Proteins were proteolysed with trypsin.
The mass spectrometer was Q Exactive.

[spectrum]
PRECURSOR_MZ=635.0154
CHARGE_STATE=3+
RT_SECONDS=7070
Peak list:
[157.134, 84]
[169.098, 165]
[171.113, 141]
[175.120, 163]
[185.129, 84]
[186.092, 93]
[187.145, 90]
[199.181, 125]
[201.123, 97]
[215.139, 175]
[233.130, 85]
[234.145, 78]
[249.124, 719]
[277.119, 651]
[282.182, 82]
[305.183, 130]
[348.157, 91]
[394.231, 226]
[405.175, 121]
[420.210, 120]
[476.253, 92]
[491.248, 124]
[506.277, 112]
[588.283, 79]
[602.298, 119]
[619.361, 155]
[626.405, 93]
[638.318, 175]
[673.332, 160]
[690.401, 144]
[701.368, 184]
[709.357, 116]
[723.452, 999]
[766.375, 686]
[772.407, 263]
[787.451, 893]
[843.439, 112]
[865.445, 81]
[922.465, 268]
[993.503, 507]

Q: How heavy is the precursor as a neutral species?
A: Using (m/z − 1.00728) × 3, the mass is 1902.024 Da.

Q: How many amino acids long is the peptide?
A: Residue count: 19.

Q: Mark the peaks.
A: 175.120 y1 +R, 506.277 y4 +LM[+15.9949]A, 619.361 y5 +L, 690.401 y6 +A, 787.451 y7 +P, 394.231 y7++, 171.113 b2 +VA, 588.283 b6, 701.368 b7 +L, 772.407 b8 +A, 843.439 b9 +A, 626.405 y6-CH4SO, 723.452 y7-CH4SO, 282.182 internal-PAL

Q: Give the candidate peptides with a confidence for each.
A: VAVC[+57.0215]SALAASSVPALLM[+15.9949]AR
Estimated confidence: 99%

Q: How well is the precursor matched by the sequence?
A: Theoretical m/z 635.0095; mass error +9.3 ppm.